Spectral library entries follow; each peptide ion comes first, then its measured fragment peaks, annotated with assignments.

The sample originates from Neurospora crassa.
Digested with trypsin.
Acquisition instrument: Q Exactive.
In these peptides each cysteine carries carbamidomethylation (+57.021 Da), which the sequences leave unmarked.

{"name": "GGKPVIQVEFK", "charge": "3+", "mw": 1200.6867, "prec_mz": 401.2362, "peaks": [[101.0710, 19.4, "immonium Q"], [102.0560, 11.9, "immonium E"], [103.0550, 3.7], [110.0720, 20.9], [112.0880, 9.1], [115.0870, 9.9], [116.0170, 3.6], [116.0710, 3.5], [120.0810, 84.7, "immonium F"], [129.0670, 3.5], [129.1030, 100.0, "y(1)-H2O+"], [129.1130, 3.6], [130.0660, 7.3], [130.0870, 29.1, "y(1)-NH3+"], [133.0440, 10.3], [136.0760, 9.7], [147.1130, 44.6, "y(1)+"], [157.1090, 13.1], [158.0920, 14.1], [159.0920, 22.4], [169.1340, 20.5], [171.1140, 3.7], [175.1190, 61.7], [182.1290, 6.6], [183.1120, 15.9], [183.1500, 8.6], [187.1450, 2.8], [197.1290, 20.7], [200.1390, 3.7], [201.1240, 7.8], [202.0820, 2.9], [204.6390, 16.1], [206.1400, 12.6], [208.1190, 9.0], [208.1430, 3.2], [209.1040, 13.1], [211.1090, 7.6], [211.1560, 11.4], [225.1350, 8.2, "b(3)-H2O+"], [228.1340, 3.5], [228.1830, 16.9], [229.1180, 8.9], [231.0780, 9.0], [231.1120, 3.2], [233.1650, 3.1], [239.1520, 6.6], [240.1740, 8.5], [243.1450, 10.8, "b(3)+"], [244.1670, 2.8], [246.1250, 3.7], [254.1750, 3.7], [256.1770, 40.1], [266.1260, 10.2], [272.1370, 9.5], [276.1720, 7.0, "y(2)-H2O+"], [289.1620, 14.1], [294.1820, 43.3, "y(2)+"], [299.1510, 3.5], [302.2840, 6.3], [302.6900, 6.6], [302.7250, 3.1], [310.2140, 7.6, "int. PVI"], [325.2270, 7.6], [327.1460, 3.3], [339.1640, 6.7, "int. QVE-H2O"], [340.1540, 3.4], [340.2000, 6.6, "b(4)+"], [342.2140, 3.6], [344.1720, 12.9], [354.2500, 2.8], [357.1780, 3.3, "int. QVE"], [361.1970, 17.9], [379.2110, 3.3], [382.2550, 6.0], [405.2130, 23.2, "y(3)-H2O+"], [410.2480, 23.1], [411.2680, 3.9], [421.2560, 3.8, "b(5)-H2O+"], [423.2240, 7.0, "y(3)+"], [426.2830, 22.7], [436.2680, 46.3], [439.2670, 68.1, "b(5)+"], [439.3320, 2.9], [448.2330, 15.5], [454.2780, 45.5], [493.2560, 3.4], [522.2930, 13.1, "y(4)+"], [525.3510, 14.3], [535.2620, 23.0], [542.3020, 3.4], [545.2470, 3.3], [549.3180, 8.0], [552.3530, 13.2, "b(6)+"], [553.3490, 13.0], [631.2980, 6.2], [632.2730, 18.7], [633.3300, 14.5, "y(5)-NH3+"], [649.3060, 31.9], [650.3200, 8.5], [667.3970, 3.0]]}
Estimated probability: 0.99

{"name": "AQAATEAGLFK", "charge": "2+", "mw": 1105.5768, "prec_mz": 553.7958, "peaks": [[101.0720, 14.4, "immonium Q"], [102.0560, 18.0, "immonium E"], [104.0530, 16.2], [110.0720, 26.9], [112.0880, 22.5], [115.0870, 18.7], [120.0810, 53.6, "immonium F"], [129.1030, 80.1, "y(1)-H2O+"], [130.0870, 14.5, "y(1)-NH3+"], [133.0860, 19.7], [136.0620, 12.3], [136.0760, 20.4], [139.0870, 21.2], [141.1030, 12.2], [143.1180, 18.6], [147.1130, 30.2, "y(1)+"], [152.0570, 9.9], [155.0820, 31.4], [155.1180, 9.5], [157.1090, 9.2], [158.0930, 21.8], [166.0500, 25.8], [167.0820, 34.3], [169.0970, 11.0], [169.1340, 16.6], [171.1130, 14.8], [173.0930, 9.1], [173.1290, 9.7], [175.1190, 100.0], [181.0970, 10.7], [183.0770, 75.3, "b(2)-NH3+"], [183.1130, 10.2], [183.1500, 13.5], [184.0730, 41.7], [185.0570, 16.0], [185.1660, 12.8], [187.1440, 42.1], [197.1290, 9.9], [200.1030, 97.9, "b(2)+"], [200.1390, 11.2], [201.1240, 15.8], [202.0820, 36.9], [212.0670, 4.9], [213.0510, 9.4], [213.0870, 9.9], [215.1400, 18.5], [217.1370, 28.0], [224.1040, 10.7], [226.1190, 17.2], [228.1350, 11.4], [230.0780, 77.9], [238.1190, 5.1], [240.1340, 12.3], [242.1500, 11.2, "int. AGL"], [254.1140, 7.9, "b(3)-NH3+"], [254.1590, 11.3], [271.1410, 33.0, "b(3)+"], [271.1770, 10.6], [272.1720, 16.0], [276.1710, 4.9, "y(2)-H2O+"], [280.1320, 5.1], [280.1670, 9.0], [284.1250, 13.1], [288.2040, 16.1], [294.1820, 37.6, "y(2)+"], [302.7300, 9.9], [308.1240, 8.2], [325.1520, 8.6, "b(4)-NH3+"], [333.7190, 7.9], [343.1610, 37.6], [355.1610, 8.9], [388.6940, 8.2], [389.1970, 8.7], [407.2650, 8.8, "y(3)+"], [460.2460, 10.1], [464.2870, 18.5, "y(4)+"], [466.2440, 15.7], [466.5740, 8.6], [472.2450, 8.7], [483.2220, 11.3], [495.2690, 10.0], [498.3400, 62.8], [535.3300, 29.5], [567.3630, 65.3], [595.3570, 11.6], [662.3430, 4.9], [663.3520, 10.8], [664.3640, 14.5, "y(6)+"], [665.3520, 5.3], [666.4320, 97.0], [688.3800, 10.6], [729.4640, 5.2], [759.4500, 28.0], [765.4150, 15.7, "y(7)+"], [779.5130, 26.6], [836.4510, 16.1, "y(8)+"], [860.4710, 10.9], [890.4770, 8.8], [904.5270, 10.6], [907.4880, 27.2, "y(9)+"]]}
Estimated probability: 0.99

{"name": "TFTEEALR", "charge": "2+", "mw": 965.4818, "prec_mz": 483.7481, "peaks": [[101.0710, 19.6], [102.0560, 11.8, "immonium E"], [104.0530, 9.2], [110.0720, 58.2], [112.0870, 13.8, "immonium R-NH3"], [113.0720, 7.0], [115.0870, 15.0], [116.0710, 8.7], [120.0810, 85.8, "immonium F"], [123.0810, 10.1], [127.0870, 7.5], [129.1030, 55.5], [130.0660, 5.4], [130.0870, 22.2], [136.0620, 9.0], [136.0760, 29.4], [139.0870, 6.8], [141.1030, 11.4], [143.1190, 6.1], [147.1130, 22.9], [152.0570, 5.4], [155.0820, 8.2], [155.1180, 6.8], [158.0930, 24.1, "y(1)-NH3+"], [167.0810, 10.2], [169.0980, 6.1], [169.1340, 5.2], [171.1140, 5.3], [173.0930, 6.4], [173.1290, 10.4], [175.1190, 70.4, "y(1)+"], [176.1070, 7.9], [177.1030, 8.3], [183.1500, 6.8], [184.0740, 17.9], [185.0920, 6.1], [187.1450, 7.3], [193.0960, 9.2], [197.1290, 5.9], [201.1240, 6.6], [203.1020, 2.3], [203.1200, 2.6], [207.1140, 2.9], [211.1440, 2.3], [212.1030, 5.3], [212.1410, 5.7], [213.0880, 5.9], [215.1150, 5.3], [215.1390, 3.6], [216.0990, 2.3], [221.1290, 100.0, "a(2)+"], [224.1390, 2.3], [225.0980, 7.3], [226.1200, 3.1], [231.0980, 7.3], [232.1400, 10.2], [240.1350, 6.3], [241.0820, 2.4], [242.1510, 3.0], [244.1670, 5.9], [249.1230, 10.7, "b(2)+"], [250.1230, 2.4], [251.1220, 2.5], [254.1600, 7.3], [255.1450, 2.8], [260.1980, 3.0], [264.1350, 2.8], [266.1160, 2.6], [271.1780, 4.5, "y(2)-NH3+"], [272.1700, 8.7], [276.1670, 6.6], [285.1270, 6.7], [288.2040, 3.0, "y(2)+"], [299.6400, 10.8], [302.6830, 4.5], [305.1340, 3.1], [313.6380, 2.8], [314.0960, 2.8], [346.1540, 2.5], [353.1570, 5.3], [357.1310, 9.9], [359.2410, 14.1, "y(3)+"], [363.1780, 13.8], [385.2200, 13.4], [394.1940, 2.5], [403.7070, 2.3], [404.2050, 2.9], [413.2250, 2.3], [418.2190, 2.8], [431.1790, 5.3, "int. TEEA"], [435.7330, 8.4], [470.2640, 2.5], [488.2840, 19.4, "y(4)+"], [510.2520, 15.5], [511.2630, 4.5], [617.3300, 13.1, "y(5)+"], [621.2890, 6.2], [674.3500, 2.5], [718.3750, 46.6, "y(6)+"], [728.3570, 5.4]]}
Estimated probability: 0.99

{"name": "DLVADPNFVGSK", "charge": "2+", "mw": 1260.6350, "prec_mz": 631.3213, "peaks": [[101.0720, 7.9], [102.0550, 8.8], [110.0720, 10.8], [112.0510, 6.4], [112.0880, 6.1], [115.0870, 5.8], [120.0810, 29.6, "immonium F"], [128.1070, 4.4], [129.0670, 8.5], [129.1030, 52.0, "y(1)-H2O+"], [130.0500, 5.8], [130.0870, 5.5, "y(1)-NH3+"], [136.0620, 7.8], [136.0760, 25.6], [141.0660, 6.7], [141.1020, 6.0], [143.1180, 5.9], [147.1130, 8.8, "y(1)+"], [148.0610, 10.7], [152.0570, 7.4], [153.1030, 4.5], [155.0820, 3.6], [158.0930, 4.1], [167.0820, 7.0], [167.1180, 3.9], [169.0970, 6.2], [169.1340, 8.9], [171.0770, 3.7], [171.1130, 10.0], [173.1290, 10.6], [175.1190, 20.0], [181.0970, 6.0], [183.1130, 9.3], [183.1500, 5.3], [184.0730, 4.3], [185.0920, 4.5], [185.1650, 4.4], [196.1450, 28.7], [197.1290, 33.1], [199.1080, 17.5], [200.1390, 7.0], [201.1240, 100.0, "a(2)+"], [207.1130, 5.1], [209.0930, 3.9], [211.1440, 3.6], [212.1030, 13.3], [214.1550, 43.8], [215.1390, 3.5], [217.0820, 3.9], [224.1400, 14.3], [225.1230, 3.7], [226.1180, 6.3], [227.1030, 24.1], [228.1350, 10.9], [229.1180, 67.6, "b(2)+"], [235.0930, 6.0], [237.1240, 4.3], [240.1340, 11.5], [242.1500, 8.9], [244.1370, 4.2], [244.1660, 13.7], [258.1460, 3.8], [268.1310, 6.4], [272.1710, 3.5], [283.1740, 4.7], [286.1390, 7.7, "int. VAD"], [291.1660, 12.5, "y(3)+"], [296.1250, 4.1], [314.1370, 4.4], [328.1880, 10.8, "b(3)+"], [337.1870, 4.6], [348.2310, 7.2], [355.1980, 12.9], [357.2250, 3.7], [359.1720, 16.6, "int. PNF"], [390.2350, 10.8, "y(4)+"], [418.2580, 3.7], [428.2460, 4.3], [430.2470, 4.1], [458.2360, 7.5], [461.2800, 22.7], [537.3070, 7.0, "y(5)+"], [545.2370, 5.0], [549.6130, 3.4], [567.3620, 54.8], [572.8450, 3.6], [573.2560, 3.4], [573.3490, 6.2], [573.8380, 4.3], [607.2550, 4.1], [644.3130, 4.8], [651.3480, 4.0, "y(6)+"], [666.3900, 3.6], [695.4590, 15.1], [748.4000, 34.8, "y(7)+"], [824.5000, 5.4], [863.4270, 4.7, "y(8)+"], [921.5550, 54.1], [934.4700, 10.3, "y(9)+"], [988.4220, 3.7]]}
Estimated probability: 0.90

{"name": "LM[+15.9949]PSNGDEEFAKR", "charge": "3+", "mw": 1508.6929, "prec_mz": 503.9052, "peaks": [[101.0710, 12.1], [102.0560, 13.1, "immonium E"], [110.0720, 67.1], [112.0870, 22.9, "immonium R-NH3"], [113.0720, 9.6], [115.0870, 20.4], [116.0710, 9.8], [120.0810, 57.7, "immonium F"], [127.0870, 7.7], [129.0660, 7.5], [129.1030, 84.4], [130.0870, 21.1], [136.0620, 10.6], [136.0760, 26.7], [139.0870, 9.1], [141.1020, 8.2], [143.1180, 19.1], [147.1130, 31.5], [149.0450, 9.3], [155.0820, 7.0], [157.0980, 9.9], [157.1090, 9.3, "y(1)-H2O+"], [158.0930, 18.0, "y(1)-NH3+"], [167.0560, 22.0], [167.0810, 28.5], [169.0980, 7.6], [169.1340, 11.3], [171.1130, 15.7], [173.1290, 8.7], [175.1190, 100.0, "y(1)+"], [180.1020, 61.1], [183.1500, 6.7], [185.0920, 6.7], [187.1080, 16.0], [187.1450, 8.1], [191.1180, 13.0], [197.1290, 8.6, "b(2)-CH4SO+"], [199.1080, 8.3], [201.1230, 26.5], [201.6330, 21.7], [210.1240, 28.1], [212.1040, 7.8], [212.1400, 7.6], [215.1400, 6.8], [216.0980, 3.4], [217.1350, 6.0], [218.1500, 6.3], [219.1130, 7.3], [226.1200, 9.9], [229.1170, 10.8], [233.1300, 6.7, "a(2)+"], [237.1360, 3.6], [240.1350, 7.1], [243.1100, 3.4], [245.1280, 7.8], [254.1250, 7.9], [254.1610, 9.7], [255.1450, 6.5], [260.1980, 8.7], [261.1270, 6.5, "b(2)+"], [261.1590, 6.5, "y(4)++"], [271.1510, 10.1], [272.1730, 3.4], [276.1660, 8.0], [281.0520, 3.4], [288.2030, 5.7], [299.0620, 44.1], [302.7050, 13.4], [340.1730, 13.6, "b(3)-H2O+"], [344.9780, 11.7], [359.0300, 7.1], [390.2200, 7.5], [405.7360, 43.1], [415.0380, 8.1], [424.7230, 13.6], [471.9040, 13.7], [472.5720, 3.5], [476.2150, 6.1], [476.2860, 9.1], [477.9080, 9.7], [488.2620, 11.4], [488.7350, 6.2], [521.3210, 7.0, "y(4)+"], [555.3260, 7.9], [566.2710, 6.5], [573.3410, 52.0], [601.3450, 21.3], [602.3560, 3.7], [629.2980, 3.5], [638.3610, 6.7], [650.3670, 3.7, "y(5)+"], [687.4190, 3.3], [724.3610, 3.4], [738.3910, 6.0], [741.4000, 3.5], [779.4080, 6.9, "y(6)+"], [788.4640, 3.5], [951.4570, 6.8, "y(8)+"], [1065.4850, 3.8, "y(9)+"], [1152.5350, 6.5, "y(10)+"]]}
Estimated probability: 0.99